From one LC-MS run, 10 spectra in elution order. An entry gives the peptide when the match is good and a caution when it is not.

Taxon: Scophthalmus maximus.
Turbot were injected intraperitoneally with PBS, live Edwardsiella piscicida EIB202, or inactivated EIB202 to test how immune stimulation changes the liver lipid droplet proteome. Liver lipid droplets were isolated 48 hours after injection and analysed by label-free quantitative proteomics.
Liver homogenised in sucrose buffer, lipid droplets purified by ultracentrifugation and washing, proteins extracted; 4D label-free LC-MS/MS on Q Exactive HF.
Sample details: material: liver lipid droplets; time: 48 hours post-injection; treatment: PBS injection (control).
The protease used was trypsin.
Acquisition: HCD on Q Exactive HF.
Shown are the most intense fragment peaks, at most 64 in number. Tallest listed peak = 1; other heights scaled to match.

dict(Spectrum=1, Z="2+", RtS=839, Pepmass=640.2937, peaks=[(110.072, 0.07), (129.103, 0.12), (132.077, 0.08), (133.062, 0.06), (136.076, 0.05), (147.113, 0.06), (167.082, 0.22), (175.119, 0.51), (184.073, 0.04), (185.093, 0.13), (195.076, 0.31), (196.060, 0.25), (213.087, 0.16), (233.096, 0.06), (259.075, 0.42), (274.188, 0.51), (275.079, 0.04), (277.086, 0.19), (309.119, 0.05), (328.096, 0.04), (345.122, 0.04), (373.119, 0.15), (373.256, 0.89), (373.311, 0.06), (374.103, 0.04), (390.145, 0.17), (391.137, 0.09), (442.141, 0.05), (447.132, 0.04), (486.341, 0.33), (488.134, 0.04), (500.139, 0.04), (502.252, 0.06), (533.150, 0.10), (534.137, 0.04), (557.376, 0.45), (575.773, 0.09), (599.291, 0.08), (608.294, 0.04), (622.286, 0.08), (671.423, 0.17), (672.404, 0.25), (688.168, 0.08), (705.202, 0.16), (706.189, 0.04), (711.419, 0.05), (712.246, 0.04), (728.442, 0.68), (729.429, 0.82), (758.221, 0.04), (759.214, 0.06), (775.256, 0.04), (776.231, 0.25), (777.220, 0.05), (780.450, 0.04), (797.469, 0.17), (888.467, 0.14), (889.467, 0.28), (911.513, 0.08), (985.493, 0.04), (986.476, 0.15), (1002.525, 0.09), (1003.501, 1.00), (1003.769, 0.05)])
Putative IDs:
* EM[Oxidation]NC[Carbamidomethyl]GN[Deamidated]AIVVR: fairly confident, 95%
Peak labels: y1 = 175.12, y2 = 274.19, y3 = 373.26, y4 = 486.34, y5 = 557.38, y6 = 672.40, y7 = 729.43, y8 = 889.47, y9 = 1003.50, y9++ = 502.25, y10++ = 575.77, b2 = 277.09, y9-NH3 = 986.48, b2-CH4SO = 213.09, b2-H2O = 259.08, b3-H2O = 373.12, b3-NH3 = 374.10, b4-H2O = 533.15, b4-NH3 = 534.14, b6-H2O = 705.20, b6-NH3 = 706.19, b7-H2O = 776.23, b7-NH3 = 777.22, parent-CH4SO++ = 608.29, internal-NC[Carbamidomethyl] = 275.08, internal-NC[Carbamidomethyl]GN[Deamidated] = 447.13

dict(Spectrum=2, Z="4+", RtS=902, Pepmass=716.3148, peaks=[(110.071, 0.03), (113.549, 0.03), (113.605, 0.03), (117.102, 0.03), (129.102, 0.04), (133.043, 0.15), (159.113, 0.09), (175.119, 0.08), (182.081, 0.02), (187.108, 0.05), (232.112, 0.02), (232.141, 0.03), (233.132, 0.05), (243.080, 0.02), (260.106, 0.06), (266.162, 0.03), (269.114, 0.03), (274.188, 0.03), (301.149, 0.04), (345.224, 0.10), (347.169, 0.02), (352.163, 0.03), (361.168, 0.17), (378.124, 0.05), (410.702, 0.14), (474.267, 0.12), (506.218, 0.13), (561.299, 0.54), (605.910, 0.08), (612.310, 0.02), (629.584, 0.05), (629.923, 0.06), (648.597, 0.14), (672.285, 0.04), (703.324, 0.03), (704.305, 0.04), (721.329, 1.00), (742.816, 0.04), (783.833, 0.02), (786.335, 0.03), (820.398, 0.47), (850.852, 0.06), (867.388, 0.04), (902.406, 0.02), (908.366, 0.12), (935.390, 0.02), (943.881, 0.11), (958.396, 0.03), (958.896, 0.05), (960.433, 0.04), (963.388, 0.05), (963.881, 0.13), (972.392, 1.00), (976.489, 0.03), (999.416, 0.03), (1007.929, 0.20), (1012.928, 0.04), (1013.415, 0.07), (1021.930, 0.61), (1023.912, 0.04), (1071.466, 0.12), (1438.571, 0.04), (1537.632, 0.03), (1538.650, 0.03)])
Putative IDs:
* C[Pyro-carbamidomethyl]PHKPLGENNC[Carbamidomethyl]GHSEDAGVVC[Carbamidomethyl]SEAVR: leaning, 70%
Peak labels: y1 = 175.12, y2 = 274.19, y3 = 345.22, y4 = 474.27, y5 = 561.30, y6 = 721.33, y6++ = 361.17, y7 = 820.40, y7++ = 410.70, y9 = 976.49, b3 = 378.12, b4 = 506.22, b13++ = 742.82, b14++ = 786.34, b15++ = 850.85, b16++ = 908.37, b16+++ = 605.91, b17++ = 943.88, b17+++ = 629.58, b18++ = 972.39, b18+++ = 648.60, b19++ = 1021.93, b20++ = 1071.47, y6-H2O = 703.32, y6-NH3 = 704.31, y6-H2O++ = 352.16, b18-H2O++ = 963.39, b18-NH3++ = 963.88, b19-H2O++ = 1012.93, b19-NH3++ = 1013.42, internal-VC[Carbamidomethyl]-CO = 232.11, internal-VC[Carbamidomethyl] = 260.11, internal-HK = 266.16, imm(H) = 110.07, imm(C(cam)) = 133.04, b17+++ isotope = 629.92

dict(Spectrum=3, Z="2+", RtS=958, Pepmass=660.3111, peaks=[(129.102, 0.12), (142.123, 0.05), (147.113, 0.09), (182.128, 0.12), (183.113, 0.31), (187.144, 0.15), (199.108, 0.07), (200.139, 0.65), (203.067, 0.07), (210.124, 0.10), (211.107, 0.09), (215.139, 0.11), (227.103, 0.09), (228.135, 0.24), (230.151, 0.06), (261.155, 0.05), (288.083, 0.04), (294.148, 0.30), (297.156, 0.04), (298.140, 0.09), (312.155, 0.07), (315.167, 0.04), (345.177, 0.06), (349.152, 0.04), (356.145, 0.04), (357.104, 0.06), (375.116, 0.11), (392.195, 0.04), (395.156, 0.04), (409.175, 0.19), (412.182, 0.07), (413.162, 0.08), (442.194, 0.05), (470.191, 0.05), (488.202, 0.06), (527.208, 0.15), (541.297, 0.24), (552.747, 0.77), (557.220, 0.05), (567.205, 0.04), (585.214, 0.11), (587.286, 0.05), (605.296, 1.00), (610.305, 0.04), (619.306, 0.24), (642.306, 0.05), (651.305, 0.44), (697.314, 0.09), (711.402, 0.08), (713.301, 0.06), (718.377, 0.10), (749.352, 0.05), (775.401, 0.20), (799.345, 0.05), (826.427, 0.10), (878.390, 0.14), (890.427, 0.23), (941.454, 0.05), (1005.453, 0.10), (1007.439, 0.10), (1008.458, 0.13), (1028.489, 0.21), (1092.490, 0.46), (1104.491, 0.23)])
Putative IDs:
* QVSDN[Deamidated]GLPVDM[Oxidation]K: confident, 99%
Peak labels: y1 = 147.11, y2 = 294.15, y3 = 409.18, y5 = 605.30, y6 = 718.38, y7 = 775.40, y8 = 890.43, y9 = 1005.45, y10 = 1092.49, b2 = 228.14, b3 = 315.17, y1-H2O = 129.10, y2-CH4SO = 230.15, y3-CH4SO = 345.18, y5-CH4SO = 541.30, y5-H2O = 587.29, y7-CH4SO = 711.40, y8-CH4SO = 826.43, y9-CH4SO = 941.45, y10-CH4SO = 1028.49, b2-H2O = 210.12, b2-NH3 = 211.11, b3-H2O = 297.16, b3-NH3 = 298.14, b4-H2O = 412.18, b4-NH3 = 413.16, b5-H2O = 527.21, b6-NH3 = 585.21, b7-H2O = 697.31, b10-H2O = 1008.46, a2 = 200.14, parent-H2O++ = 651.31, internal-SD = 203.07, internal-DN[Deamidated]G = 288.08, internal-PVD = 312.16, internal-SDN[Deamidated]G = 375.12

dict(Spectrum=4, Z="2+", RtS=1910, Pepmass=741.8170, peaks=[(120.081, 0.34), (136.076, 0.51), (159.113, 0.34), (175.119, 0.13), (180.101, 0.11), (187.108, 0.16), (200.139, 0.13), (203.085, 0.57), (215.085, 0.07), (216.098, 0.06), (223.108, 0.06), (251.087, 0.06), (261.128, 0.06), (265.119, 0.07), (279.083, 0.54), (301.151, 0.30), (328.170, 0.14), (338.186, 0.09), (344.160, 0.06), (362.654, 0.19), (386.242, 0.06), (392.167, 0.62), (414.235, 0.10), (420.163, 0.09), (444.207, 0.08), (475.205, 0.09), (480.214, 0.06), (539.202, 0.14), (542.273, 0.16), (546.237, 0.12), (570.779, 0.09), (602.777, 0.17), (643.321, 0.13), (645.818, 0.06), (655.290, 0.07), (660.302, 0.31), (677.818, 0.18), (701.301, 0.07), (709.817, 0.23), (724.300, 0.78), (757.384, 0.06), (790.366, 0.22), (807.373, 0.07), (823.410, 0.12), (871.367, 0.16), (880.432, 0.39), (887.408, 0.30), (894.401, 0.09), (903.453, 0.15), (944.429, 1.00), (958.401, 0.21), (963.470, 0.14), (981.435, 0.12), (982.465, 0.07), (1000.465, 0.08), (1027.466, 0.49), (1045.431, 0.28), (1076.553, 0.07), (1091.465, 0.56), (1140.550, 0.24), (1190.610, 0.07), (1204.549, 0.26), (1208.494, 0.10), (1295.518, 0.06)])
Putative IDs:
* M[Oxidation]MLM[Dioxidation]GPMTGFYR: tentative, 45%
* MM[Oxidation]LM[Dioxidation]GPMTGFYR: doubtful, 25%
* M[Oxidation]MLMGPM[Dioxidation]TGFYR: doubtful, 15%
These differ only in where the modification sits.
Peak labels, assuming the first: y1 = 175.12, y2 = 338.19, y4 = 542.27, y5 = 643.32, y9 = 1091.47, y9++ = 546.24, y10 = 1204.55, y10++ = 602.78, b2 = 279.08, b3 = 392.17, b2-CH4SO = 215.09, b3-CH4SO = 328.17, a2 = 251.09, parent-CH4SO++ = 709.82, imm(F) = 120.08, imm(Y) = 136.08

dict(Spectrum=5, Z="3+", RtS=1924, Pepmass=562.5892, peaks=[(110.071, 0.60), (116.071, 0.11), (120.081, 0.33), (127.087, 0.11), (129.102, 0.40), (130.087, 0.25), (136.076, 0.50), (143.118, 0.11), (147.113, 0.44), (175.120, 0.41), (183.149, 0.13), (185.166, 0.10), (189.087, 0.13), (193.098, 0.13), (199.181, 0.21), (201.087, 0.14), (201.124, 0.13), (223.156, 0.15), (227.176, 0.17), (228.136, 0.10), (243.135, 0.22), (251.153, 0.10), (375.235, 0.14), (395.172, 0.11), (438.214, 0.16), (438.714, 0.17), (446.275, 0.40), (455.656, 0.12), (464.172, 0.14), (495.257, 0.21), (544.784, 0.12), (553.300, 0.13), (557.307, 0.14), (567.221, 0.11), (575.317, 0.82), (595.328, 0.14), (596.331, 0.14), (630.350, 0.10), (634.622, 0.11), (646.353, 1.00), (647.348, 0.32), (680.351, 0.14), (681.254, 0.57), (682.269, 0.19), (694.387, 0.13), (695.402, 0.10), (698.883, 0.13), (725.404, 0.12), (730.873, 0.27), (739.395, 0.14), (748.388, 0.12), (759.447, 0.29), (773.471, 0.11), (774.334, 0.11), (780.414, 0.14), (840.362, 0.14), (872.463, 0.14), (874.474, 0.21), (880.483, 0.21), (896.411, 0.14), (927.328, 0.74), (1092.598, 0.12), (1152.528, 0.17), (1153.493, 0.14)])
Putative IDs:
* HEQN[Deamidated]GNMDLAEALSR: fairly confident, 95%
Peak labels: y1 = 175.12, y3 = 375.24, y4 = 446.28, y5 = 575.32, y6 = 646.35, y7 = 759.45, y8 = 874.47, b3 = 395.17, b5 = 567.22, b6 = 681.25, b8 = 927.33, b8++ = 464.17, y5-H2O = 557.31, b8-NH3++ = 455.66, internal-AE = 201.09, internal-LS = 201.12, imm(H) = 110.07

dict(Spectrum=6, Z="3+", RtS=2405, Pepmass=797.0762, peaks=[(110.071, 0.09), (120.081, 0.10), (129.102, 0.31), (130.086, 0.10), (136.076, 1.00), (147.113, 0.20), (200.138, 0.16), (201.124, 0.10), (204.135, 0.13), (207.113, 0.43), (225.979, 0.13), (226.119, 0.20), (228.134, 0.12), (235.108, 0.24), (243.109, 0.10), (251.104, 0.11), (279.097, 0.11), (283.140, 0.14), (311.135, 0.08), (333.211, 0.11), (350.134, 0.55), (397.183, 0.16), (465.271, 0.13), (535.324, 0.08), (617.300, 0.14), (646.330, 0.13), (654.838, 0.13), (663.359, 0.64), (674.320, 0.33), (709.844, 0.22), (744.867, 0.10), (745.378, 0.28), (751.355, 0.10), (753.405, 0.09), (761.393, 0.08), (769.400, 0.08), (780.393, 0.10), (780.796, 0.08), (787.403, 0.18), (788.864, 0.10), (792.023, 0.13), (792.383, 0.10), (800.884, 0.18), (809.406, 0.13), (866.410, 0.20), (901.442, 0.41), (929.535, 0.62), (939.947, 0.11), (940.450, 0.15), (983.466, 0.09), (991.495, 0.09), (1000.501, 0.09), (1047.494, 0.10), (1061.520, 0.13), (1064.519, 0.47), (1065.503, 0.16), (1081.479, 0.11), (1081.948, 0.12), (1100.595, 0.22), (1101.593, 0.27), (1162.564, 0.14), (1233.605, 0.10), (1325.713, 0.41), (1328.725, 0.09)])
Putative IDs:
* KM[Oxidation]PSN[Deamidated]VINYPQGNPAELSVSVK: leaning, 80%
Peak labels: y1 = 147.11, y3 = 333.21, y9 = 929.54, y9++ = 465.27, y11 = 1100.60, y13 = 1325.71, y13++ = 663.36, b6 = 674.32, b7 = 787.40, b8 = 901.44, b9 = 1064.52, y1-H2O = 129.10, y1-NH3 = 130.09, y13-NH3++ = 654.84, y19-NH3++ = 1000.50, b7-H2O = 769.40, b9-NH3 = 1047.49, internal-IN-CO = 200.14, internal-LS = 201.12, internal-PQ = 226.12, internal-IN = 228.13, internal-PQG = 283.14, internal-PQGN = 397.18, imm(Y) = 136.08, y11 isotope = 1101.59

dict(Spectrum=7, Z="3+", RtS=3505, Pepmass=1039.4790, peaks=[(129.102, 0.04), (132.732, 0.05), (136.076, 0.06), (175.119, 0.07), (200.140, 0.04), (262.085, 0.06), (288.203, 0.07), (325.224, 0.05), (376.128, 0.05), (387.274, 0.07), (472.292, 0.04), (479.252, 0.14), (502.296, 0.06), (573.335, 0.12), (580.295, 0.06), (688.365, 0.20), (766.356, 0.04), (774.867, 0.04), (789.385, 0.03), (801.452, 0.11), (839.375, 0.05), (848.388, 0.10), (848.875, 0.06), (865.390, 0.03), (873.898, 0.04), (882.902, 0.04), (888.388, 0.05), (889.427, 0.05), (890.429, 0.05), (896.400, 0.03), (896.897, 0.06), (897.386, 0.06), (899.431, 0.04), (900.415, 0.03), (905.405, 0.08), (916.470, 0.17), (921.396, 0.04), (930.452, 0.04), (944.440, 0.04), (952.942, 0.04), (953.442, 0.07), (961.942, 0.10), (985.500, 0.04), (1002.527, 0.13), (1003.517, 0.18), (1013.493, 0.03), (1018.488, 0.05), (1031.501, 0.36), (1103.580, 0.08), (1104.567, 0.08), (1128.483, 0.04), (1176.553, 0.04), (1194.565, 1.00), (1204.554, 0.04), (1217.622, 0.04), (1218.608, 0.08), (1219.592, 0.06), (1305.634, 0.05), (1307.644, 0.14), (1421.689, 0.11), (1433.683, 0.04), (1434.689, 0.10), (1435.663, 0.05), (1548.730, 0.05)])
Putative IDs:
* KPVFSN[Deamidated]DTITNSENM[Oxidation]NIYDDIDADVLR: fairly confident, 90%
Peak labels: y1 = 175.12, y2 = 288.20, y3 = 387.27, y4 = 502.30, y5 = 573.34, y6 = 688.37, y7 = 801.45, y8 = 916.47, y9 = 1031.50, y10 = 1194.57, y11 = 1307.64, y12 = 1421.69, b3 = 325.22, b4 = 472.29, b7 = 789.39, b8 = 890.43, b9 = 1003.52, b10 = 1104.57, b11 = 1218.61, b12 = 1305.63, b13 = 1434.69, b14 = 1548.73, b14++ = 774.87, b15++ = 848.39, b16++ = 905.41, b17++ = 961.94, y8-NH3 = 899.43, y9-H2O = 1013.49, y10-H2O = 1176.55, b9-H2O = 985.50, b14-NH3++ = 766.36, b15-H2O++ = 839.38, b16-H2O++ = 896.40, b16-NH3++ = 896.90, b17-H2O++ = 952.94, b17-NH3++ = 953.44, internal-NM[Oxidation] = 262.09, internal-NM[Oxidation]N = 376.13, imm(Y) = 136.08

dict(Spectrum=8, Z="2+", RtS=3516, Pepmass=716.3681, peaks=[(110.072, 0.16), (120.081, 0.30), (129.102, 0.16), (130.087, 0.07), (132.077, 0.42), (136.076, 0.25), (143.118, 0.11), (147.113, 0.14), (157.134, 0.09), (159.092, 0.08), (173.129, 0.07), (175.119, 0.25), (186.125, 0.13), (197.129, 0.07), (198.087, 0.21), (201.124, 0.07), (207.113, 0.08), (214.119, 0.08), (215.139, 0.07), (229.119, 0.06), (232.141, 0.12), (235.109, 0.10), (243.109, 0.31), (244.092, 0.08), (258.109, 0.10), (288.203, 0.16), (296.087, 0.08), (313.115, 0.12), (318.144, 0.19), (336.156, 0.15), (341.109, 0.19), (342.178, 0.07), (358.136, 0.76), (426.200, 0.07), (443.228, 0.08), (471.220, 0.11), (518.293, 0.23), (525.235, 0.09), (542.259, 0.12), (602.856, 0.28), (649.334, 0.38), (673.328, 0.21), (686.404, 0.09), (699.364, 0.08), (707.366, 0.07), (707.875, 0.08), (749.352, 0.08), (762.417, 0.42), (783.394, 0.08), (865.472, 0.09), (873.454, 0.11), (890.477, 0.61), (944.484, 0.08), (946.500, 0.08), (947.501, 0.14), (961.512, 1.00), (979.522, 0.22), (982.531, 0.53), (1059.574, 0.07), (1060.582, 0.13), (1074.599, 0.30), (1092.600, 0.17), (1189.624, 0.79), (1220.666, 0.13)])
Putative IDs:
* [Carbamidomethyl]-GQDLAQLMTEIR: leaning, 70%
Peak labels: y1 = 175.12, y2 = 288.20, y4 = 518.29, y5 = 649.33, y6 = 762.42, y7 = 890.48, y8 = 961.51, y9 = 1074.60, y10 = 1189.62, b2 = 243.11, b3 = 358.14, b4 = 471.22, b5 = 542.26, b7 = 783.39, y7-NH3 = 873.45, y8-NH3 = 944.48, b3-NH3 = 341.11, b5-NH3 = 525.24, a4 = 443.23, parent-H2O++ = 707.37, internal-DL-CO = 201.12, internal-DL = 229.12, internal-QD = 244.09

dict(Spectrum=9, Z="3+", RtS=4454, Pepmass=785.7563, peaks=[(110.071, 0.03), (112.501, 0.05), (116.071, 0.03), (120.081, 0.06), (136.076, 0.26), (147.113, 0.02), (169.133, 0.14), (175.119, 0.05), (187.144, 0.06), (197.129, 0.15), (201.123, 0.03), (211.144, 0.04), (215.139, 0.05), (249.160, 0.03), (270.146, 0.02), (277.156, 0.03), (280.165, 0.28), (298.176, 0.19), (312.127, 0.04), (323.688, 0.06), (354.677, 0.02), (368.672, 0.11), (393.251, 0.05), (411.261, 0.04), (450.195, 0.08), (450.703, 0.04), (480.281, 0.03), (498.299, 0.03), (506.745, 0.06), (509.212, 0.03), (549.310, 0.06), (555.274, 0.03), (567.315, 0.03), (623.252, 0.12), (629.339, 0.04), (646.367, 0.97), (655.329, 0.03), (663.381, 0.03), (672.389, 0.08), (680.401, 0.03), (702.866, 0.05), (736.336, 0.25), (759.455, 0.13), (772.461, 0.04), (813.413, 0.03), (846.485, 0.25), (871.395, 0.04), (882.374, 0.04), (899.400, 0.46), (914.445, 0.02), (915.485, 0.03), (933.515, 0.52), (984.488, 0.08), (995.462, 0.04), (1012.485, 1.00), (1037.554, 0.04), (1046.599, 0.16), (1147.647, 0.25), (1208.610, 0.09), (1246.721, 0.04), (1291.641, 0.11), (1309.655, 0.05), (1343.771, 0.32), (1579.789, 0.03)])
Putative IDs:
* HN[Deamidated]GAQNLYIPVTISSIPVFQR: fairly confident, 90%
Peak labels: y1 = 175.12, y4 = 549.31, y5 = 646.37, y5++ = 323.69, y6 = 759.46, y7 = 846.49, y8 = 933.52, y9 = 1046.60, y10 = 1147.65, y11 = 1246.72, y12 = 1343.77, y12++ = 672.39, b5 = 509.21, b6 = 623.25, b6++ = 312.13, b7 = 736.34, b7++ = 368.67, b8 = 899.40, b9 = 1012.49, b9++ = 506.75, b10++ = 555.27, b11 = 1208.61, b12 = 1309.66, b12++ = 655.33, y5-NH3 = 629.34, y12-H2O++ = 663.38, b8-NH3 = 882.37, b9-NH3 = 995.46, b12-H2O = 1291.64, b13-H2O++ = 702.87, b15-NH3 = 1579.79, a9 = 984.49, internal-PV-CO = 169.13, internal-TI-CO = 187.14, internal-PV = 197.13, internal-VT = 201.12, internal-IP = 211.14, internal-TI = 215.14, internal-LY-CO = 249.16, internal-LY = 277.16, internal-PVT-H2O = 280.17, internal-PVT = 298.18, internal-IPVT = 411.26, imm(H) = 110.07, imm(F) = 120.08, imm(Y) = 136.08

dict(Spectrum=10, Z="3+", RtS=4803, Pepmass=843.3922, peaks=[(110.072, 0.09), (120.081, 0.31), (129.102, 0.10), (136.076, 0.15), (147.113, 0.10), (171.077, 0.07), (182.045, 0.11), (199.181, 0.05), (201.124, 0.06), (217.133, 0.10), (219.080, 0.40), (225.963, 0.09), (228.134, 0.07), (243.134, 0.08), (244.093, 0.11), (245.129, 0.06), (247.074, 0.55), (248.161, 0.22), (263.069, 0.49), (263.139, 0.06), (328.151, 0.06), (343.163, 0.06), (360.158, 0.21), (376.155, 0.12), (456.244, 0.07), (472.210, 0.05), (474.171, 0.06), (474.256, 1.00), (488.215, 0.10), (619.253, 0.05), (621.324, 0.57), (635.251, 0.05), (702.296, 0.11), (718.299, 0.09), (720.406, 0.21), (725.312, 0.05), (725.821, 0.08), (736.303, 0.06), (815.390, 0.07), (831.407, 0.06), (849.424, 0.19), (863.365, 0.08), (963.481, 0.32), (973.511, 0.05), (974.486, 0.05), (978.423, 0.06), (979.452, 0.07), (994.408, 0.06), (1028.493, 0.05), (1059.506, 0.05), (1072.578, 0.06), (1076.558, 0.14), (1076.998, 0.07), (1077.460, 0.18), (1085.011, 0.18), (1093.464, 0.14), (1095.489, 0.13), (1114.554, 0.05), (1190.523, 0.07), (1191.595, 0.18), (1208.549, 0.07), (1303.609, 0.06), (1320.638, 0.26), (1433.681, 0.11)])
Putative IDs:
* N[Deamidated]M[Oxidation]IPFDQMTIEDLNEVFPETK: leaning, 75%
* N[Deamidated]MIPFDQM[Oxidation]TIEDLNEVFPETK: doubtful, 15%
* N[Deamidated]MIP[Oxidation]FDQMTIEDLNEVFPETK: doubtful, 10%
These differ only in where the modification sits.
Peak labels, assuming the first: y1 = 147.11, y2 = 248.16, y4 = 474.26, y5 = 621.32, y6 = 720.41, y7 = 849.42, y8 = 963.48, y9 = 1076.56, y10 = 1191.60, y11 = 1320.64, y17++ = 1028.49, y18++ = 1077.00, b2 = 263.07, b3 = 376.16, b7 = 863.37, b8 = 994.41, b10 = 1208.55, y1-H2O = 129.10, y4-H2O = 456.24, y11-NH3 = 1303.61, b10-H2O = 1190.52, internal-PF-CO = 217.13, internal-LN = 228.13, internal-IE = 243.13, internal-DQ = 244.09, internal-PF = 245.13, internal-PET = 328.15, internal-DLN = 343.16, internal-PFD = 360.16, internal-PFDQ = 488.22, internal-PFDQM = 619.25, imm(F) = 120.08